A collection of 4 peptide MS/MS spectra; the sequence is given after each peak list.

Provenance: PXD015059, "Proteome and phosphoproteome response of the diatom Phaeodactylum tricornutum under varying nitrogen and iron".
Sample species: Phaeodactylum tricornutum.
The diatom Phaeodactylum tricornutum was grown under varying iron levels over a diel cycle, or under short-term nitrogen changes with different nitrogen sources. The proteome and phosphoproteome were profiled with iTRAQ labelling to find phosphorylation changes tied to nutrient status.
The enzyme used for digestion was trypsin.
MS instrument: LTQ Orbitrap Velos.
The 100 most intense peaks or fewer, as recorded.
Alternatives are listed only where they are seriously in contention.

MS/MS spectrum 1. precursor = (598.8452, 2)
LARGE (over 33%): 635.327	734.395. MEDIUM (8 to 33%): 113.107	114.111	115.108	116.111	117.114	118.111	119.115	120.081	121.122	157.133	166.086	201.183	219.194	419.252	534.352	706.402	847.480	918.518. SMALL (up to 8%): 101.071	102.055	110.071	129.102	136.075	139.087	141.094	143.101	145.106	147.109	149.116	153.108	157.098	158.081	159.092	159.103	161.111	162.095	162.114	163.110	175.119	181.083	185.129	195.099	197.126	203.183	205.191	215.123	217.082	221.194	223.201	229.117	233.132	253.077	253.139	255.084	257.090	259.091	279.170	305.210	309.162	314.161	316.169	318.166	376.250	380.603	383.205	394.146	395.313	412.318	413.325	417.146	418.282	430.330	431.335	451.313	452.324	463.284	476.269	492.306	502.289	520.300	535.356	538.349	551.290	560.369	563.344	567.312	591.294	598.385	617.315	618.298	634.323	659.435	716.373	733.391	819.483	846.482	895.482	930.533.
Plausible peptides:
#1 (itraq8)-NTDVLALF - 0.99
Theoretical neutral mass: 1195.6755 Da
Taxon: Phaeodactylum tricornutum
Order not shown by the fragments: none
Assigned peaks:
ion	m/z
tag reporter	113.107
tag reporter	114.111
tag reporter	115.108
tag reporter	116.111
tag reporter	117.114
tag reporter	118.111
tag reporter	119.115
tag reporter	121.122
int LA-CO	157.133
y1	166.086
int LA	185.129
int TD	217.082
y2	279.170
cleaved tag	305.210
b1	419.252
y4	463.284
a2	492.306
b2-H2O	502.289
b2	520.300
b3-H2O	617.315
b3-NH3	618.298
b3	635.327
a4	706.402
b4-H2O	716.373
b4	734.395
a5	819.483
b5	847.480
b6	918.518

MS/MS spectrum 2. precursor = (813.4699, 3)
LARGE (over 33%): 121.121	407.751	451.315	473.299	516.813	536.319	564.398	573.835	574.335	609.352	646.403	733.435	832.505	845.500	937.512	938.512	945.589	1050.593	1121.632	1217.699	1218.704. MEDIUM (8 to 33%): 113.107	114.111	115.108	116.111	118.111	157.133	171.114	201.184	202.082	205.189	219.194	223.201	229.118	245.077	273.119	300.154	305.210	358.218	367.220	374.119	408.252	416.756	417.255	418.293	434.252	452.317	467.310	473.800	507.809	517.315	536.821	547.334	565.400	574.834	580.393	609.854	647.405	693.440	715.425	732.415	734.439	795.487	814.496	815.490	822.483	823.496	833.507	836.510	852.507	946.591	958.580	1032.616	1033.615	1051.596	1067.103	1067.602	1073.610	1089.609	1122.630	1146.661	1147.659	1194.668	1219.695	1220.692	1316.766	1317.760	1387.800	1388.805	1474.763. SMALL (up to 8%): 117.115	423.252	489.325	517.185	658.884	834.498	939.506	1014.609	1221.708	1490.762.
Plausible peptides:
#1 (itraq8)-ELVSVISGGAVAIDEELK(itraq8) at M+1 - 0.99
Theoretical neutral mass: 2436.3937 Da
Taxon: Phaeodactylum tricornutum
Order not shown by the fragments: none
Assigned peaks:
ion	m/z
tag reporter	113.107
tag reporter	114.111
tag reporter	115.108
tag reporter	116.111
tag reporter	117.115
tag reporter	118.111
tag reporter	121.121
int SGG	202.082
int ID	229.118
int DE	245.077
int SGGA	273.119
int AID	300.154
cleaved tag	305.210
int DEE	374.119
b1	434.252
y1	451.315
y1 iso1	452.317
b2	547.334
y2	564.398
y2 iso1	565.400
b3	646.403
b3 iso1	647.405
y3	693.440
b4-H2O	715.425
b4	733.435
b4 iso1	734.439
y4	822.483
b5	832.505
b5 iso1	833.507
y5	937.512
y5 iso1	938.512
b6	945.589
b6 iso1	946.591
b7-H2O	1014.609
b7	1032.616
b7 iso1	1033.615
y6	1050.593
y6 iso1	1051.596
y7	1121.632
y7 iso1	1122.630
b9	1146.661
b9 iso1	1147.659
b10	1217.699
b10 iso1	1218.704
y8	1220.692
b11	1316.766
b11 iso1	1317.760
b12	1387.800
b12 iso1	1388.805

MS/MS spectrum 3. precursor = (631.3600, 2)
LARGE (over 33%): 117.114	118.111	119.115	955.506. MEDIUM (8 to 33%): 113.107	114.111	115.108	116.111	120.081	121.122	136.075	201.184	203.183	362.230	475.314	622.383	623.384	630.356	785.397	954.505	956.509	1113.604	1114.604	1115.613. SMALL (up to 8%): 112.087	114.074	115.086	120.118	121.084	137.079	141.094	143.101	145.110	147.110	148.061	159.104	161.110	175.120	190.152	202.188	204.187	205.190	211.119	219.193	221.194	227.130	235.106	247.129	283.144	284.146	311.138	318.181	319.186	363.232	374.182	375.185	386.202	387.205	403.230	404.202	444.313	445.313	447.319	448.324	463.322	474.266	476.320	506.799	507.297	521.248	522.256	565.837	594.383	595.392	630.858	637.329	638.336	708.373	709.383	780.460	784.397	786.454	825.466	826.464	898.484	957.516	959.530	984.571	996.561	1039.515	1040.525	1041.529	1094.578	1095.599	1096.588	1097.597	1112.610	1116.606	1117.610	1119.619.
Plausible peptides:
#1 (itraq8)-GIFYARVE at M+3 - 0.99
Theoretical neutral mass: 1257.7024 Da
Order not shown by the fragments: none
Assigned peaks:
ion	m/z
imm. R-NH3	112.087
tag reporter	113.107
tag reporter	114.111
tag reporter	115.108
tag reporter	116.111
tag reporter	117.114
tag reporter	118.111
tag reporter	119.115
tag reporter	120.118
tag reporter	121.122
imm. Y	136.075
imm. Y iso1	137.079
y1	148.061
y2	247.129
b1	362.230
b1 iso1	363.232
y3-NH3	386.202
y3-NH3 iso1	387.205
y3	403.230
a2	447.319
a2 iso1	448.324
y4	474.266
b2	475.314
b2 iso1	476.320
b6^2	506.799
b6^2 iso1	507.297
a3	594.383
a3 iso1	595.392
b3	622.383
b3 iso1	623.384
y5	637.329
y5 iso1	638.336
y6	784.397
y6 iso1	785.397

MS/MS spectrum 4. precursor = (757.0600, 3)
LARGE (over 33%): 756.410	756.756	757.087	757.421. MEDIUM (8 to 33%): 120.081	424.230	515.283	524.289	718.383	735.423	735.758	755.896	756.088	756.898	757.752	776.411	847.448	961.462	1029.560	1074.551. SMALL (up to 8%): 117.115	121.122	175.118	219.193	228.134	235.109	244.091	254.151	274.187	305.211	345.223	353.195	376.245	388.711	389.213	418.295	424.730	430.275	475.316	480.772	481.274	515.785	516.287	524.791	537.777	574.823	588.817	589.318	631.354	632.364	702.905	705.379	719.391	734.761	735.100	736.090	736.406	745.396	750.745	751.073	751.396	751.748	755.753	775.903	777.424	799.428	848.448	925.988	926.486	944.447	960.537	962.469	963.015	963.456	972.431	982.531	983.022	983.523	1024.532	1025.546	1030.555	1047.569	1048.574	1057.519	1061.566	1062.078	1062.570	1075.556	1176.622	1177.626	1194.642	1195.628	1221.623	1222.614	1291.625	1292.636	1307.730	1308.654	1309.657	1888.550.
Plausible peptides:
#1 (itraq8)-AGNTGAALSFINESNSGVVR at M+1 - 0.99
Theoretical neutral mass: 2267.1813 Da
Taxon: Phaeodactylum tricornutum
Order not shown by the fragments: G2-G5, N12-E13, N15-S16, G17-V18
Assigned peaks:
ion	m/z
tag reporter	117.115
tag reporter	121.122
y1	175.118
int IN	228.134
int SF	235.109
int NE	244.091
y2	274.187
cleaved tag	305.211
b1	376.245
y4	430.275
y10^2	537.777
y6	631.354
b5	705.379
y7	718.383
y7 iso1	719.391
prec-H2O^3	750.745
prec-H2O^3 iso1	751.073
b6	776.411
b7	847.448
b7 iso1	848.448
y9-NH3	944.447
b8	960.537
y9	961.462
y9 iso1	962.469
b9-H2O	1029.560
b9-H2O iso1	1030.555
b9	1047.569
b9 iso1	1048.574
y10-NH3	1057.519
y10	1074.551
y10 iso1	1075.556
b10-H2O	1176.622
b10-H2O iso1	1177.626
b10	1194.642
y11	1221.623
y12-NH3	1291.625
y12-NH3 iso1	1292.636
b11	1307.730
y12	1308.654
y12 iso1	1309.657